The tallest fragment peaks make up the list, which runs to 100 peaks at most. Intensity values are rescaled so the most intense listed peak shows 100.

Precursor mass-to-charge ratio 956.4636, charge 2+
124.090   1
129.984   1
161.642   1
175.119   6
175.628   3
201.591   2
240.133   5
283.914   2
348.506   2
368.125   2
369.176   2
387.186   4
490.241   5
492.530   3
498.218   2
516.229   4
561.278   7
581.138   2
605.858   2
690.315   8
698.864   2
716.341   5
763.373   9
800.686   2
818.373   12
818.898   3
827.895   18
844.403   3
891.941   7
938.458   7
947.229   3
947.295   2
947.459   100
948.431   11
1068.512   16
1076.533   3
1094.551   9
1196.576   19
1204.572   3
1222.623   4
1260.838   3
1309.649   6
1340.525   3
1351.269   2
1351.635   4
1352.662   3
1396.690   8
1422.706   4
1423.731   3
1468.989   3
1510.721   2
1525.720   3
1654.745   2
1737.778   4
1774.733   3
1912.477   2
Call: EKEESIQLHQEAWER, very high, 99%
Molecular formula: C82H126N24O29 | Cleavages seen: 12 of 14 | Measured neutral mass: 1910.913 Da
Peak assignments: y1 175.119 | b2-18 240.133 | b3-18 369.176 | b3 387.186 | y3 490.241 | b4-18 498.218 | b4 516.229 | y4 561.278 | y5 690.315 | y11^2 698.864 | b6 716.341 | y12^2 763.373 | y6 818.373 | y13-18^2 818.898 | y13^2 827.895 | b7 844.403 | y14^2 891.941 | parent-18^2 947.459 | y8 1068.512 | b9-18 1076.533 | b9 1094.551 | y9 1196.576 | b10-18 1204.572 | b10 1222.623 | y10 1309.649 | b11 1351.635 | y11 1396.690 | b12 1422.706 | y12 1525.720 | b14 1737.778

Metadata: Sample conditions: run type: standard. Note that fragmentation was by HCD. Sample: chemically synthesised peptides.